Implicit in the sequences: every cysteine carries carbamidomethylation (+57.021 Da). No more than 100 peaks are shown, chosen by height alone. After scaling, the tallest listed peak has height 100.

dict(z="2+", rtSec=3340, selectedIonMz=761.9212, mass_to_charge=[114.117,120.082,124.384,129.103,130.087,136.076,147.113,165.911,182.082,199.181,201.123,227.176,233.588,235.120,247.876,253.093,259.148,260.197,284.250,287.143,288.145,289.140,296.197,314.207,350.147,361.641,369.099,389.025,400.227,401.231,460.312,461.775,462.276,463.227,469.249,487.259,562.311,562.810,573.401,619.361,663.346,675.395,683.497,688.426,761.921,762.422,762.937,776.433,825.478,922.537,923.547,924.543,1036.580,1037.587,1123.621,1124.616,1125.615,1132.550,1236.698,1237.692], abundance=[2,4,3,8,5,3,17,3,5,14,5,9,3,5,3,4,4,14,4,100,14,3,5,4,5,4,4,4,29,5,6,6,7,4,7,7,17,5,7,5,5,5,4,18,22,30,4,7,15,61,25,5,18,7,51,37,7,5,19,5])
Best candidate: [+42.0106]-MLLSNPHDLSLLK (prob. 99%)
PTMs: acetylation on the N-terminus; Theoretical neutral mass: 1521.8225 Da; Backbone bonds with an ion: 11 of 12; Source protein: Protein DDI1 homolog 1 (DDI1, Q8WTU0); Organism: Homo sapiens
Labelled peaks: 129.103 y1-H2O, 130.087 y1-NH3, 147.113 y1, 199.181 int LL-CO, 201.123 int LS, 227.176 int LL, 235.120 int PH, 253.093 int HD, 259.148 a2, 260.197 y2, 287.143 b2, 288.145 b2 13C, 296.197 int LLS-H2O, 314.207 int LLS, 350.147 int PHD, 400.227 b3, 401.231 b3 13C, 460.312 y4, 461.775 y8²⁺, 462.276 y8²⁺ 13C, 463.227 int PHDL, 469.249 b4-H2O, 487.259 b4, 562.311 y10²⁺, 562.810 y10²⁺ 13C, 573.401 y5, 663.346 int PHDLSL, 675.395 y12²⁺, 688.426 y6, 761.921 prec²⁺, 762.422 prec²⁺ 13C, 825.478 y7, 922.537 y8, 923.547 y8 13C, 924.543 y8 13C2, 1036.580 y9, 1037.587 y9 13C, 1123.621 y10, 1124.616 y10 13C, 1125.615 y10 13C2, 1132.550 b10-H2O, 1236.698 y11, 1237.692 y11 13C

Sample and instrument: The sample was prepared from Homo sapiens. Fragmentation by HCD.